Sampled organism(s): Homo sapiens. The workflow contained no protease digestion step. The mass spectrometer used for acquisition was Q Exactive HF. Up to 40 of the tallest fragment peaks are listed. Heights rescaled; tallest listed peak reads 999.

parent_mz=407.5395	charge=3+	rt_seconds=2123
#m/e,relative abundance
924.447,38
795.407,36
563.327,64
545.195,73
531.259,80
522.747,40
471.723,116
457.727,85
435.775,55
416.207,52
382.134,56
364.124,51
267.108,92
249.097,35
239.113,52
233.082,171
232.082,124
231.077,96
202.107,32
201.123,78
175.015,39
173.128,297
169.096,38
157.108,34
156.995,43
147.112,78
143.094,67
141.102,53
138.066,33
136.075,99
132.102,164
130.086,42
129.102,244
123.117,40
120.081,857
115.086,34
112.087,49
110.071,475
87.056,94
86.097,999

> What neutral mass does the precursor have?
Computed: 1219.597 Da. Method: (m/z − 1.00728) × 3.

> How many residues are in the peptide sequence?
9 residues.

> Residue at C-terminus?
Leucine or isoleucine, written L/I.

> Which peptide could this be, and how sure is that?
HEDYIRQFL (confidence 0.99)

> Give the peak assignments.
86.097 immonium L/I | 110.071 immonium H | 112.087 immonium R-NH3 | 120.081 immonium F | 132.102 y(1) | 136.075 immonium Y | 239.113 a(2) | 249.097 b(2)-H2O | 267.108 b(2) | 364.124 b(3)-H2O | 382.134 b(3) | 471.723 b(7)²⁺ | 545.195 b(4) | 563.327 y(4)

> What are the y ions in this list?
y1 and y4.

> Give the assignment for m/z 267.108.
The peak at m/z 267.108 is b(2): the first 2 residues (HE), charge 1+.